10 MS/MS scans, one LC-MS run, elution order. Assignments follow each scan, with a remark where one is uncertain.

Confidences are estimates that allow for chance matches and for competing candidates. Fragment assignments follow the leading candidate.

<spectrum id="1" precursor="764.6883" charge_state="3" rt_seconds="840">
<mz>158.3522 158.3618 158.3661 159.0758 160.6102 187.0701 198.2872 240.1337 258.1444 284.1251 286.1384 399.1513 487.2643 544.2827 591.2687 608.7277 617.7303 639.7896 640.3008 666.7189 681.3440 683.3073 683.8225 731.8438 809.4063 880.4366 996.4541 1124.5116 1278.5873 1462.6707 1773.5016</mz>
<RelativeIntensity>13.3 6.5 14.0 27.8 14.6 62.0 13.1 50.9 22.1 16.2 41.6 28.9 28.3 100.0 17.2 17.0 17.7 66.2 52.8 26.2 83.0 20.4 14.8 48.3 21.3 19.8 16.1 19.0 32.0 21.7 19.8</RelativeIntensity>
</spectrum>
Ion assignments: 159.0758: a2, 187.0701: b2, 258.1444: a3, 284.1251: int PGE, 286.1384: b3, 399.1513: int PGED, 487.2643: y4, 544.2827: y5, 591.2687: y11++, 639.7896: y12++, 640.3008: b13-H2O++, 681.3440: y6, 683.3073: y13++, 731.8438: y14++, 809.4063: y7, 880.4366: y8, 996.4541: b10-H2O, 1124.5116: y10, 1278.5873: y12, 1462.6707: y14
Best match: DAVEKESAPSPGEDAQHGPQSR (almost certain)
Mass error: +0.7 ppm | Bonds covered: 12 of 21 | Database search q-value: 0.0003 | Order not shown by the fragments: D1-A2, E4-A8, E13-D14, P19-R22

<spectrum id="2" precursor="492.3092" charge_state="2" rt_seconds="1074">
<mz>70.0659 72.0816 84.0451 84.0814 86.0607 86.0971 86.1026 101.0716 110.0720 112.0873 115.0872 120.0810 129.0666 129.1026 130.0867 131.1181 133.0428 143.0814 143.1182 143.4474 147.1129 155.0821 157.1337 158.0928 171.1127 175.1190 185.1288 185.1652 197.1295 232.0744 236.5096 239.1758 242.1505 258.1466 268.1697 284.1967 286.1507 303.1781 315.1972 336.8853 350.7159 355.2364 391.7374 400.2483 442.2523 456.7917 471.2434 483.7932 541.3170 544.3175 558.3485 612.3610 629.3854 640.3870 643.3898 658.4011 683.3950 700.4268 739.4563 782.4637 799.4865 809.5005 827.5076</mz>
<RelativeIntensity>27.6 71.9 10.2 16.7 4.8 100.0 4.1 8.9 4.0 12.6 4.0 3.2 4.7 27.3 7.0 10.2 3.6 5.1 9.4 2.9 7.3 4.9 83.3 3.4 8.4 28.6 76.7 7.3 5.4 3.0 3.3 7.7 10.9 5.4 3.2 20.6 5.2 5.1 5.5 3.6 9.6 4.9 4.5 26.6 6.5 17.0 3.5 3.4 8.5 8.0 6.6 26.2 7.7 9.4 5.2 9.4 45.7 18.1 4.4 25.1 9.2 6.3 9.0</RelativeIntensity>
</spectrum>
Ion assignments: 72.0816: imm V, 84.0451: imm Q-NH3, 86.0971: imm L/I, 101.0716: imm Q, 112.0873: imm R-NH3, 115.0872: int AA-CO, 143.0814: int AA, 143.1182: int VA-CO, 157.1337: a2, 158.0928: y1-NH3, 171.1127: int VA, 175.1190: y1, 185.1288: b2, 242.1505: int VAA, 284.1967: b3, 286.1507: y2-NH3, 303.1781: y2, 315.1972: y5++, 350.7159: y6++, 355.2364: b4, 391.7374: y7-NH3++, 400.2483: y7++, 442.2523: y3-NH3, 456.7917: y8++, 483.7932: p-NH3++, 541.3170: y4-NH3, 558.3485: y4, 612.3610: y5-NH3, 629.3854: y5, 683.3950: y6-NH3, 700.4268: y6, 782.4637: y7-NH3, 799.4865: y7, 809.5005: b8
Best match: ALVAAVRQR (almost certain)
Mass error: +0.3 ppm | Bonds covered: 7 of 8 | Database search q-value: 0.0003 | Order not shown by the fragments: V6-R7

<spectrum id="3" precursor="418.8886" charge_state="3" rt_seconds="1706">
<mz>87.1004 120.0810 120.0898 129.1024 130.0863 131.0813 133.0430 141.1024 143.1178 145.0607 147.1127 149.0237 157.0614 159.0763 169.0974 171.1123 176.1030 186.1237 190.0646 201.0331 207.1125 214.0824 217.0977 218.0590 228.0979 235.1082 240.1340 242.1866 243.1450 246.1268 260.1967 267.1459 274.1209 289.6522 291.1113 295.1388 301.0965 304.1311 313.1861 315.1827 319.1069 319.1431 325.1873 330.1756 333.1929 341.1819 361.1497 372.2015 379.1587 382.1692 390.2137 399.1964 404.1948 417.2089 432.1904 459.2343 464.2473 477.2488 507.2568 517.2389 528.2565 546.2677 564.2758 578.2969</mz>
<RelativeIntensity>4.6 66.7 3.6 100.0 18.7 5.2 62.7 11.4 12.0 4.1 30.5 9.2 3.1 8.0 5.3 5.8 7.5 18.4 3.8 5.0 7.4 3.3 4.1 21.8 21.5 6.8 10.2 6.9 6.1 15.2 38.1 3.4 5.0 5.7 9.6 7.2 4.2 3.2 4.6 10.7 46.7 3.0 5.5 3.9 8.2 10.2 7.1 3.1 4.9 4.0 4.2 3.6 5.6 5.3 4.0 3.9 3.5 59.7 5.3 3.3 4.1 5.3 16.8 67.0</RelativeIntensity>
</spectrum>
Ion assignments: 120.0810: imm F, 129.1024: y1-H2O, 130.0863: y1-NH3, 131.0813: int TG-CO, 133.0430: imm C(cam), 143.1178: int GI-CO, 145.0607: int SG, 147.1127: y1, 159.0763: int TG, 169.0974: b2-NH3, 171.1123: int GI, 186.1237: b2, 190.0646: int GC[Carbamidomethyl]-CO, 207.1125: int FS-CO, 217.0977: int FS-H2O, 218.0590: int GC[Carbamidomethyl], 235.1082: int FS, 242.1866: y2-H2O, 246.1268: int C[Carbamidomethyl]L-CO, 260.1967: y2, 274.1209: int C[Carbamidomethyl]L, 289.6522: y5++, 301.0965: int TGC[Carbamidomethyl]-H2O, 315.1827: b3-H2O, 319.1069: int TGC[Carbamidomethyl], 330.1756: b7-H2O++, 333.1929: b3, 379.1587: int FSSG, 432.1904: int ITGC[Carbamidomethyl], 477.2488: y4, 507.2568: b5, 546.2677: b6-H2O, 564.2758: b6, 578.2969: y5
Best match: GKFSSGITGC[Carbamidomethyl]LK (almost certain)
Mass error: +0.1 ppm | Bonds covered: 8 of 11 | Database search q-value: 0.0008 | Order not shown by the fragments: G1-K2, G9-C10

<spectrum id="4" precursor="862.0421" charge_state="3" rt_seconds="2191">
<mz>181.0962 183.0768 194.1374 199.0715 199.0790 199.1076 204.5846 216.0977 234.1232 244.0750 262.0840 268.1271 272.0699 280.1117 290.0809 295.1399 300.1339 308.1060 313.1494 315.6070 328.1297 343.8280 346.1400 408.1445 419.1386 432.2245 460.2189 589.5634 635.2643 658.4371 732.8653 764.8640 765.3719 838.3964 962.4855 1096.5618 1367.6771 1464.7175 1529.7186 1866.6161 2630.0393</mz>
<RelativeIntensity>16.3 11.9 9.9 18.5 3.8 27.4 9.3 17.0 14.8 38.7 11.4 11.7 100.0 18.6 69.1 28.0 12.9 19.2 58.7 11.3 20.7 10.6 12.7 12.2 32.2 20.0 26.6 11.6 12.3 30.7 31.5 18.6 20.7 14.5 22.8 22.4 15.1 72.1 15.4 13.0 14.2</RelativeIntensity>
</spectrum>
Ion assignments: 262.0840: a2, 272.0699: b2-H2O, 290.0809: b2, 295.1399: int PTN-H2O, 313.1494: int PTN, 419.1386: b3-H2O, 460.2189: int PTNF, 658.4371: y5, 732.8653: y12-CH4SO++, 764.8640: y12++, 765.3719: y12++ 13C, 838.3964: y13++, 1096.5618: y8, 1367.6771: y11-CH4SO
Best match: EC[Carbamidomethyl]FC[Carbamidomethyl]PTNFPTSM[Oxidation]YC[Carbamidomethyl]DNRKLK (highly likely)
Mass error: +1.2 ppm | Bonds covered: 5 of 19 | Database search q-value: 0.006 | Order not shown by the fragments: E1-C2, F3-N7, P9-M12, Y13-D15, N16-K20

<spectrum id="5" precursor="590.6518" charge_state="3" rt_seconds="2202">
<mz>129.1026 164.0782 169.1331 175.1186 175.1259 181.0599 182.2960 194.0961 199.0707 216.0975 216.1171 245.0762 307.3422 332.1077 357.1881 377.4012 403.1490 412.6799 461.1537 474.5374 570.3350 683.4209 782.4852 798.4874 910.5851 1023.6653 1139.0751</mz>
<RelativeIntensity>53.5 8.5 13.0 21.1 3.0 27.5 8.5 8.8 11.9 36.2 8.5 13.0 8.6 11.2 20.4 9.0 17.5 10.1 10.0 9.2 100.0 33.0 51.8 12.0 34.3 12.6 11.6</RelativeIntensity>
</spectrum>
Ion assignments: 175.1186: y1, 199.0707: b2-NH3, 216.0975: b2, 245.0762: int DE, 332.1077: int ESD, 357.1881: y3-NH3, 461.1537: int ESDE, 570.3350: y5, 683.4209: y6, 782.4852: y7, 910.5851: y8, 1023.6653: y9
Best match: SQESDEAIKVIPVAQR (highly likely)
Mass error: +0.9 ppm | Bonds covered: 7 of 15 | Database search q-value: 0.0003 | Order not shown by the fragments: S1-Q2, E3-A7, P12-Q15

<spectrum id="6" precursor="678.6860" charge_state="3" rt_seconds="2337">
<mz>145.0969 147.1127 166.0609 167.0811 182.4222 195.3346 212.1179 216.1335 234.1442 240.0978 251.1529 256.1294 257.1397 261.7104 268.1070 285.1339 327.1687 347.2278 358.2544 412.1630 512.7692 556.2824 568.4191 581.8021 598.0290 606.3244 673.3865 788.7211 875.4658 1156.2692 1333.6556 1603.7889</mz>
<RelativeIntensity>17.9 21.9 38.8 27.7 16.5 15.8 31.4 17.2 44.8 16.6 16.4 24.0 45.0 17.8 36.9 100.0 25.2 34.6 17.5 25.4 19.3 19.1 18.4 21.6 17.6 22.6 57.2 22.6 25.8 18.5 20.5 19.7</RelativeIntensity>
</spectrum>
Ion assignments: 147.1127: y1, 216.1335: y2-H2O, 234.1442: y2, 256.1294: int PSA, 257.1397: a2, 285.1339: b2, 347.2278: y3, 512.7692: b8++, 556.2824: b9++, 673.3865: y7, 875.4658: y16++
Best match: FHLDRNQLSSYPSAALSK (highly likely)
Mass error: +1.5 ppm | Bonds covered: 7 of 17 | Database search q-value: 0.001 | Order not shown by the fragments: F1-H2, L3-L8, S10-Y11, P12-A15

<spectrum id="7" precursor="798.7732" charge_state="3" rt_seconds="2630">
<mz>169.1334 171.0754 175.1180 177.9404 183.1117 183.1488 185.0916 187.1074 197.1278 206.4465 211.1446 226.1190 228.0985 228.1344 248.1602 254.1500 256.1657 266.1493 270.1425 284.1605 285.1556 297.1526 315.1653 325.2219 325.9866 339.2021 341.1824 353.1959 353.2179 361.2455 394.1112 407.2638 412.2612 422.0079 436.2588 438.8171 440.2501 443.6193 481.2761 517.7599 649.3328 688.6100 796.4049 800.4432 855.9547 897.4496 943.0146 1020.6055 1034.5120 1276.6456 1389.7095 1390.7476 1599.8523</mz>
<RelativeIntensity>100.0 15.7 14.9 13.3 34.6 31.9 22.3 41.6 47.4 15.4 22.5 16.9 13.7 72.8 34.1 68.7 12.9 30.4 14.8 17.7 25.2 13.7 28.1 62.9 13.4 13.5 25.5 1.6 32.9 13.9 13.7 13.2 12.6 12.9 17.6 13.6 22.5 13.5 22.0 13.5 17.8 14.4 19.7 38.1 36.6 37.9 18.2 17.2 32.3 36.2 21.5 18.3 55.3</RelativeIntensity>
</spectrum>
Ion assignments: 228.1344: b3, 248.1602: y2, 254.1500: int PVG, 256.1657: int VGV, 266.1493: int VSP-H2O, 284.1605: int VSP, 285.1556: int GVQ, 297.1526: b4-H2O, 315.1653: b4, 339.2021: int QPI, 341.1824: int SPVG, 353.2179: int PVGV, 361.2455: y3, 481.2761: int PVGVQ, 517.7599: y9++, 649.3328: y6, 796.4049: y7, 800.4432: y14++, 855.9547: y15-NH3++, 897.4496: y8, 1034.5120: y9, 1276.6456: y11, 1389.7095: y12, 1599.8523: y14
Best match: GAVSPVGVQPILNKHTFC[Carbamidomethyl]AGLTK (almost certain)
Mass error: +3.7 ppm | Bonds covered: 11 of 22 | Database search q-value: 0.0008 | Order not shown by the fragments: G1-V3, P5-Q9, P10-I11, N13-K14, C18-G20, T22-K23

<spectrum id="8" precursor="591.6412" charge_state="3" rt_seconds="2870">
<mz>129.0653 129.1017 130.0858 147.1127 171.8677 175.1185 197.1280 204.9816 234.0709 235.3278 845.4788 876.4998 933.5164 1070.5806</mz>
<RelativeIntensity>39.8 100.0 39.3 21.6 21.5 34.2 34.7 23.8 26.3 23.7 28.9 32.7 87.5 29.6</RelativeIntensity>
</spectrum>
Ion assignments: 129.0653: b2, 175.1185: y1, 876.4998: y7, 933.5164: y8, 1070.5806: y9
Best match: AGQDAFLHGPQLSYLR (highly likely)
Mass error: +0.7 ppm | Bonds covered: 5 of 15 | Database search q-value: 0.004 | Order not shown by the fragments: A1-G2, Q3-L7, P10-L15

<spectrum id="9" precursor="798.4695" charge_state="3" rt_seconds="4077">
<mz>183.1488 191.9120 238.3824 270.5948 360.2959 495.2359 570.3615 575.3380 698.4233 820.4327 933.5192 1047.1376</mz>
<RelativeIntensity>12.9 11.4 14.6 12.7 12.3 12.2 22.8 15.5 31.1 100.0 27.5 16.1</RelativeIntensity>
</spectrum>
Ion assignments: 570.3615: b5, 575.3380: b11++, 698.4233: b6, 820.4327: y8, 933.5192: y9
Best match: KSQLIQPSGPLVVLLPLAGGYSR (about even)

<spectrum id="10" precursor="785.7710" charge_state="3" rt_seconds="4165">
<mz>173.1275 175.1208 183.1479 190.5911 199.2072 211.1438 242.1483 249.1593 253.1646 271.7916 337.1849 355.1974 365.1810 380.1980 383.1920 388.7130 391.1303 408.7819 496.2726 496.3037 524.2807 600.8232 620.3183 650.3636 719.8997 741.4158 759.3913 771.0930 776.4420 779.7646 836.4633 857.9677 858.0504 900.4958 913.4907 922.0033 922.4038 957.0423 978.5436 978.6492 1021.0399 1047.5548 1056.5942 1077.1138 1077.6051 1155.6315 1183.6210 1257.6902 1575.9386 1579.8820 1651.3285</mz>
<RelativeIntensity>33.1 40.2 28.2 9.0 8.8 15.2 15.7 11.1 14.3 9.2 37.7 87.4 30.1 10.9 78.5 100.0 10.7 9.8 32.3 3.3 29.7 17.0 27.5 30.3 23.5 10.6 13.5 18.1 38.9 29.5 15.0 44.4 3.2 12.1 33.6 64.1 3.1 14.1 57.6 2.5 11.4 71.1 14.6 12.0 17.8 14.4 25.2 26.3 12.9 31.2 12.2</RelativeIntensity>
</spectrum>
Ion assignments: 175.1208: y1, 183.1479: int PL-CO, 211.1438: int PL, 242.1483: int LQ, 355.1974: a4, 365.1810: b4-H2O, 380.1980: y6-NH3++, 383.1920: b4, 388.7130: y6++, 496.2726: b5, 600.8232: y10++, 620.3183: y5, 650.3636: y11++, 719.8997: y12-NH3++, 759.3913: y6-NH3, 776.4420: y13-NH3++, 779.7646: p-H2O+++, 857.9677: y14-NH3++, 900.4958: b8, 922.0033: y15-NH3++, 978.5436: y16-NH3++, 1056.5942: b9, 1155.6315: b10, 1183.6210: y10-NH3, 1579.8820: b14
Best match: [Gln->pyro-Glu]-QASILQYLRVPLVDRATC[Carbamidomethyl]LR (highly likely)
Mass error: +0.8 ppm | Bonds covered: 8 of 19 | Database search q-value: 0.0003 | Order not shown by the fragments: Q1-I4, Q6-L8, P11-D14, A16-L19

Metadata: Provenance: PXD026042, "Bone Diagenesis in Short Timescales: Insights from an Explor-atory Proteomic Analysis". Sample: Rattus rattus. Exploratory bottom-up proteomics of rat limb bones to see how post-mortem conditions affect bone protein decay over short forensic timescales. Whole carcasses and excised fleshed limbs were exposed on a plastic surface, and defleshed bones were buried in soil. Samples were retrieved at intervals over 28 weeks, with 0-week controls. Recorded for this sample: material: limb bone; extract: acid-insoluble guanidine hydrochloride extract. The enzyme used for digestion was trypsin. Instrument for these spectra: Q Exactive HF.